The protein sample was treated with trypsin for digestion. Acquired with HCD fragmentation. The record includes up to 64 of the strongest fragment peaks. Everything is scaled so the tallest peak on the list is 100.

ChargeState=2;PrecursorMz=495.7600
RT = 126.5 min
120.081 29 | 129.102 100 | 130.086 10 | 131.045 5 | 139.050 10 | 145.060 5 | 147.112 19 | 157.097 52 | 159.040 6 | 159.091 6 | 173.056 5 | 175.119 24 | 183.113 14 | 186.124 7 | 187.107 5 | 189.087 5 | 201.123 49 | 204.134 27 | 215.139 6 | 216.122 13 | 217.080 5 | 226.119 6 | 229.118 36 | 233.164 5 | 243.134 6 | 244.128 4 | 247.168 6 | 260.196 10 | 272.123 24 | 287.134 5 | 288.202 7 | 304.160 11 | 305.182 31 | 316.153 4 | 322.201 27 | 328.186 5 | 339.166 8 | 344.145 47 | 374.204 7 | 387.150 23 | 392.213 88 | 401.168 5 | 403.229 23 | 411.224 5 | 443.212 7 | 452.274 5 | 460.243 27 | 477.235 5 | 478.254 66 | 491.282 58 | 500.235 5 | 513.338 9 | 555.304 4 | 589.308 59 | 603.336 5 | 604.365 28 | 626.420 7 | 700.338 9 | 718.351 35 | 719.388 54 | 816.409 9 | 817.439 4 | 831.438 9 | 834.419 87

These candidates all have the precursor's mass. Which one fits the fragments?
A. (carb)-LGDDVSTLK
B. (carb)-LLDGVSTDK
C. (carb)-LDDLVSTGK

C, sequence (carb)-LDDLVSTGK. A count of matched b and y ions gives 4 for A, 3 for B and 12 for C.

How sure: fairly high
Peak identities: 129.102 [a1] | 130.086 [y1-NH3] | 147.112 [y1] | 157.097 [b1] | 186.124 [y2-H2O] | 187.107 [y2-NH3] | 189.087 [int ST] | 201.123 [int DL-CO] | 204.134 [y2] | 229.118 [int DL] | 244.128 [a2] | 272.123 [b2] | 305.182 [y3] | 328.186 [int DLV] | 344.145 [int DDL] | 374.204 [y4-H2O] | 387.150 [b3] | 392.213 [y4] | 443.212 [int DDLV] | 491.282 [y5] | 500.235 [b4] | 604.365 [y6] | 719.388 [y7] | 816.409 [y8-H2O] | 834.419 [y8]